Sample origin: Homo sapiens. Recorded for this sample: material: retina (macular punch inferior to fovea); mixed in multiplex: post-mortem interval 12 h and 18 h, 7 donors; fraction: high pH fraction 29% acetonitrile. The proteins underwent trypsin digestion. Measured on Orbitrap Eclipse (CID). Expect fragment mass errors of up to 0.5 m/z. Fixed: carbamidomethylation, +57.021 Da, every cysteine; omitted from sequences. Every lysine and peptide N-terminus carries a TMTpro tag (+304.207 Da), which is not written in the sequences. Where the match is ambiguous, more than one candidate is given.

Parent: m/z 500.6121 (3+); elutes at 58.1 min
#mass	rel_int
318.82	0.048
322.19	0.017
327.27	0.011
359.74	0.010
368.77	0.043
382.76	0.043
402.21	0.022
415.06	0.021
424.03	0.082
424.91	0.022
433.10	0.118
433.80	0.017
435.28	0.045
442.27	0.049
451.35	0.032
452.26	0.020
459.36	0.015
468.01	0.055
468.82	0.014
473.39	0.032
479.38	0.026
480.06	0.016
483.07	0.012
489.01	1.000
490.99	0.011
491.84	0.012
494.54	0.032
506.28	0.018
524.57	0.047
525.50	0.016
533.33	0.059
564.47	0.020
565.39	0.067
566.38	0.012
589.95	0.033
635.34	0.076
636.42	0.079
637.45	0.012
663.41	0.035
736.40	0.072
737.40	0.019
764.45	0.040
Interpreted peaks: 435.28 (y3 +LM(ox)R), 635.34 (y5 +EA), 736.40 (y6 +T), 368.77 (y6^2+), 565.39 (b2 +FL), 636.42 (b3 +A), 764.45 (b4 +Q), 533.33 (b7^2+ +TEA), 589.95 (b8^2+ +L), 663.41 (b9^2+ +M(ox)), 489.01 (b6-18^2+), 433.10 (y7^2+ or b5^2+), 566.38 (b2 13C), 637.45 (b3 13C), 737.40 (y6 13C)
Best match: FLAQTEALM(ox)R [99%]
PTMs: oxidation on M9 | Backbone bonds with an ion: 7 of 9 | From protein: Glucose-6-phosphate isomerase (GPI, P06744) | Species: Homo sapiens | Stretches of unproven order: F1-L2, E6-A7